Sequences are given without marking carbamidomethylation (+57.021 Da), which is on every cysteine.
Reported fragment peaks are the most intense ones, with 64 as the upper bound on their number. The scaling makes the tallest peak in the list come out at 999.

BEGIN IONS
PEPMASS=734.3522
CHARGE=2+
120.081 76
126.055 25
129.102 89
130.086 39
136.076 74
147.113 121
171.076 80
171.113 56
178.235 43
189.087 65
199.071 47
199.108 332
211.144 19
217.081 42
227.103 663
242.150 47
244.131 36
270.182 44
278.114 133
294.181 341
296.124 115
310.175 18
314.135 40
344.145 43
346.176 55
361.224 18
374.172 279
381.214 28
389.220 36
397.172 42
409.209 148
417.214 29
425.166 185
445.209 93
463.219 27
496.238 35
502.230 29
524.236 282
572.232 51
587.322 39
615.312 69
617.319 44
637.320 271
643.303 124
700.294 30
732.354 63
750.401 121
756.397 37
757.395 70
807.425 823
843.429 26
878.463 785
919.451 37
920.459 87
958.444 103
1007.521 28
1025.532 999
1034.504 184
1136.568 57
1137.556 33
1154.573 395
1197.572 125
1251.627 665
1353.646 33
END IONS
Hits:
1) ESPEFAGLIDDFK - 0.99
Elemental formula: C67H98N14O23 | Mass error: -2.1 ppm | Explained intensity: 82% | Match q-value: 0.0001
Fragment ions: y9 (1025.532); y7 (807.425); y8 (878.463); y11 (1251.627); int. PE (227.103); y10 (1154.573); y2 (294.181); int. PE-CO (199.108); y4 (524.236); int. PEF (374.172); y5 (637.320); b4-H2O (425.166); y3 (409.209); y6 (750.401); y1 (147.113); b3-H2O (296.124); int. PEFA (445.209); y1-H2O (129.102); imm F (120.081); int. PEFAGL (615.312); a2 (189.087); y10-H2O (1136.568); int. GL (171.113); b5-H2O (572.232); b2-H2O (199.071); int. AGL (242.150); int. IDD (344.145); b2 (217.081); b3 (314.135); y1-NH3 (130.086); int. FAGL (389.220); y10-NH3 (1137.556); b7-H2O (700.294); int. PEFAG (502.230); y9-H2O (1007.521)

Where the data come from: Organisms in this study: Spodoptera frugiperda and Trichoplusia ni. Recorded for this sample: strain: High Five; material: cells; extract: tryptic peptides, high pH reversed-phase prefractionated; method: MaxQuant Andromeda peak list, HCD FTMS. The digest was prepared with trypsin. Fragments with a clear isotope pattern were recalculated as singly charged ions.